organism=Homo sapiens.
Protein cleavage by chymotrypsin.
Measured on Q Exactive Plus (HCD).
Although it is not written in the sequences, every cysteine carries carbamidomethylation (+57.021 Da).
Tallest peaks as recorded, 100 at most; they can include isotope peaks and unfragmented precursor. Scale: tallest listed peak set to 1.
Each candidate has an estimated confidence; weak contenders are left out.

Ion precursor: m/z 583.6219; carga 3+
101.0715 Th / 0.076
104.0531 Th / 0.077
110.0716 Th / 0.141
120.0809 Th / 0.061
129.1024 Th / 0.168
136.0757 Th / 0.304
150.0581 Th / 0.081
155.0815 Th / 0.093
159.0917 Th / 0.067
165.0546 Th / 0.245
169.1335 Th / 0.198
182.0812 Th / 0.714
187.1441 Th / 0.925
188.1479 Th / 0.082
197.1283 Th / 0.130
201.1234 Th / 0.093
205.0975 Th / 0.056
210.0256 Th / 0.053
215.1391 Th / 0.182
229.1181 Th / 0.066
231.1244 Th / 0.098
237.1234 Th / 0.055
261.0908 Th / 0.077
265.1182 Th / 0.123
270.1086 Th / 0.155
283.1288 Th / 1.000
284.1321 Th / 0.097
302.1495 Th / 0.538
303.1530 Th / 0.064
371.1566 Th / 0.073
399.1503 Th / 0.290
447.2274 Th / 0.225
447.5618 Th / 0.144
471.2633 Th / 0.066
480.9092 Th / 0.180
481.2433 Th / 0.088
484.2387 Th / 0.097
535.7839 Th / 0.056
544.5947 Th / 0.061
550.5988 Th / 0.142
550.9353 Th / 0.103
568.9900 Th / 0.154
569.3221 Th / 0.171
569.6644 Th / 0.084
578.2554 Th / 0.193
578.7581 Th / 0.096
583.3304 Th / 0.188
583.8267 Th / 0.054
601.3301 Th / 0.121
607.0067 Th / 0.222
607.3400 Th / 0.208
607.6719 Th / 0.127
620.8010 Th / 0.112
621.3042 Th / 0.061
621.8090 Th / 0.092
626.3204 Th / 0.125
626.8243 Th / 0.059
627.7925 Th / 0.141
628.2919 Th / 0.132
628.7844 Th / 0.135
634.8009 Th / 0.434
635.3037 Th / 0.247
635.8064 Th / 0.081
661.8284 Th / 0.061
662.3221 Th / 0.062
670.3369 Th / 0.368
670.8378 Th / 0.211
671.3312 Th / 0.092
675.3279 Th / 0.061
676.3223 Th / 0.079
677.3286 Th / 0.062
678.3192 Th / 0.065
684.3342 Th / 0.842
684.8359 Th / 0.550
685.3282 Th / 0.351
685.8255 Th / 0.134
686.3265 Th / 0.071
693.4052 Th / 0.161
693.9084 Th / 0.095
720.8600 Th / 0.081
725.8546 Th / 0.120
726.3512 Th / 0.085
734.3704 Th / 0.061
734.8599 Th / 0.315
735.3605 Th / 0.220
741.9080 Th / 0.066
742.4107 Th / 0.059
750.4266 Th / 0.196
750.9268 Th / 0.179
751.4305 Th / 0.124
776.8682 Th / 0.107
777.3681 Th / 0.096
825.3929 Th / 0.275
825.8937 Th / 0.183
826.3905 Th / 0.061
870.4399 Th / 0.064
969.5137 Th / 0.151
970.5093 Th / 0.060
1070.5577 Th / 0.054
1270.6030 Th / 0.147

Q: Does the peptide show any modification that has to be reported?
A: None.

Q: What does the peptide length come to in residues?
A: It has 15 residues.

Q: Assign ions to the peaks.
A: 182.0812 is y1, 283.1288 is y2, 626.3204 is y10 2+, 776.8682 is y13 2+, 825.3929 is y14 2+, 550.5988 is y14 3+, 197.1283 is b2, 627.7925 is b11 2+, 684.3342 is b12 2+, 265.1182 is y2-H2O, 675.3279 is b12-H2O 2+, 169.1335 is a2, 270.1086 is int. PGD, 399.1503 is int. PGDE, 104.0531 is immonium M, 136.0757 is immonium Y, 284.1321 is y2 isotope, 550.9353 is y14 3+ isotope, 626.8243 is y10 2+ isotope, 628.2919 is b11 2+ isotope, 684.8359 is b12 2+ isotope, 777.3681 is y13 2+ isotope, 825.8937 is y14 2+ isotope, 826.3905 is y14 2+ 2nd isotope

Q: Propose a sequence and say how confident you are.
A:
  VPGDEPREKMDLVTY | confident, 99%